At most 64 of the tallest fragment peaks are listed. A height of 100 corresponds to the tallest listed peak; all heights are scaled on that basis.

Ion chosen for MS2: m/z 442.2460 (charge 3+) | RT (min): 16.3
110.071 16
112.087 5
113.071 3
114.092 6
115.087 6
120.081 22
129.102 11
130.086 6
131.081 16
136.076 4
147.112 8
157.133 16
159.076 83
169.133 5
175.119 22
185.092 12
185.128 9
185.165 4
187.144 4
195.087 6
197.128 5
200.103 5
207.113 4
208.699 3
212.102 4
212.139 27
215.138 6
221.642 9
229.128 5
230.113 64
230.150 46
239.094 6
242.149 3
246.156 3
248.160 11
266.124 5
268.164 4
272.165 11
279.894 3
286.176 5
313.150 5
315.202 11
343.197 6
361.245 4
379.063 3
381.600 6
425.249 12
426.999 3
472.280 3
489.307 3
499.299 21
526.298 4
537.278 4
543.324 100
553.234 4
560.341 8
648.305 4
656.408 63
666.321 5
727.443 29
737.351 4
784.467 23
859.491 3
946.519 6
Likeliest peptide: LAGHSAEVAQITK
Confidence in the match: 0.50
Close rivals: LAGHSAEVAQLTK [0.50]
Precursor neutral mass: 1323.716 Da
Fragment matches (best match): [(147.112, "y1"), (248.160, "y2"), (361.245, "y3"), (489.307, "y4"), (560.341, "y5"), (859.491, "y8"), (946.519, "y9"), (185.128, "b2"), (242.149, "b3"), (537.278, "b6"), (666.321, "b7"), (129.102, "y1-H2O"), (130.086, "y1-NH3"), (230.150, "y2-H2O"), (472.280, "y4-NH3"), (272.165, "y5-NH3^2"), (648.305, "b7-H2O"), (157.133, "a2"), (266.124, "internal-AGH"), (343.197, "internal-QIT"), (110.071, "immonium H")]

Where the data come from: The digesting enzyme was trypsin. The fragmentation method was HCD, and the measurements were made on Q Exactive.